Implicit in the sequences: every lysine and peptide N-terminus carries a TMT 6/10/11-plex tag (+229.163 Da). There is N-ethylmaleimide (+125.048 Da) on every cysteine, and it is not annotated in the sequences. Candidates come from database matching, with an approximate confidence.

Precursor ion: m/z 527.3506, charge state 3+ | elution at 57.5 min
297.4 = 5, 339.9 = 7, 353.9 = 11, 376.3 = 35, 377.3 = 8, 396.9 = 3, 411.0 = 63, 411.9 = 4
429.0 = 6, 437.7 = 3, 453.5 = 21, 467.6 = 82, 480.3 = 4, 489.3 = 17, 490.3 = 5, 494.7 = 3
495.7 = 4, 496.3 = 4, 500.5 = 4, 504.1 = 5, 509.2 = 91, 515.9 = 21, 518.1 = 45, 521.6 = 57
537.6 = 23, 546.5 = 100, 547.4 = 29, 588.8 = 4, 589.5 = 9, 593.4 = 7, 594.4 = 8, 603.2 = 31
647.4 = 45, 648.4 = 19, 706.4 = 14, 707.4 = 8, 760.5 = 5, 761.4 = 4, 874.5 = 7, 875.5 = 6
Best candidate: IHLINLTGLK
Est. probability: 0.99
Alternative assignments: none close
Precursor mass error: +4.6 ppm
Backbone bonds with an ion: 8 of 9
Protein match: DNA-directed RNA polymerase, mitochondrial (Polrmt, Q8BKF1)
Location: 814-823
Neutral mass: 1579.030 Da
Order taken from the database: I1-H2
Fragment annotation: 376.3 [y1+]; 489.3 [y2+]; 647.4 [y4+]; 760.5 [y5+]; 874.5 [y6+]; 437.7 [y6++]; 480.3 [b2+]; 593.4 [b3+]; 297.4 [b3++]; 706.4 [b4+]; 353.9 [b4++]; 411.0 [b5++]; 467.6 [b6++]; 518.1 [b7++]; 603.2 [b9++]; 537.6 [b8-H2O++]; 546.5 [b8++ or y3+]; 521.6 [precursor-H2O+++]; 377.3 [y1+ iso1]; 490.3 [y2+ iso1]; 648.4 [y4+ iso1]

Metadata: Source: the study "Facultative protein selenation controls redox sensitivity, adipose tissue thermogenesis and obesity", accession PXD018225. In terms of species, the sample is from Mus musculus. Cleaved with trypsin. Which instrument and fragmentation? LTQ Orbitrap Velos and CID. Fragment tolerance: 0.5 m/z.